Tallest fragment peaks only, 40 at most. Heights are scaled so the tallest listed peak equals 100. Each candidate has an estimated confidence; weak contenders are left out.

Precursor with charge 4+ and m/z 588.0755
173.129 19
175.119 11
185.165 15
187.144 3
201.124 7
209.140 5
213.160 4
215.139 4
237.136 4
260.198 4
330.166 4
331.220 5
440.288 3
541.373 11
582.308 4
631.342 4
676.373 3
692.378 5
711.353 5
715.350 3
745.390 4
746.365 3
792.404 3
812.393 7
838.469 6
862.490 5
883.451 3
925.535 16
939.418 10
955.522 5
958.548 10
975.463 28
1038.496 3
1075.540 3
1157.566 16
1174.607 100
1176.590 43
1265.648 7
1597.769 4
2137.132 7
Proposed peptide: LVGETGGKDFIVAHPTADPAILK
ID confidence: low
Close rivals: n/a
Observed mass: 2348.273 Da
Annotated peaks: 185.17 = a2, 187.14 = y3++, 213.16 = b2, 260.20 = y2, 541.37 = y5, 925.54 = y9, 2137.13 = y21

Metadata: The sample comes from Streptomyces rimosus subsp. rimosus. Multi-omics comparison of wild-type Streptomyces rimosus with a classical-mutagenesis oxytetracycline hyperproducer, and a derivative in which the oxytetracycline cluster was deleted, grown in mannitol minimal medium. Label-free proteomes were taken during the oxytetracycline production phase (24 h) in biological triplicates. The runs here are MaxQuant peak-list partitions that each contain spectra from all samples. Experimental condition: material: cells. Enzymatic digestion was performed using trypsin. Data were collected on Q Exactive HF. The peak lists were processed by MaxQuant, which moves fragments of known charge to their 1+ m/z.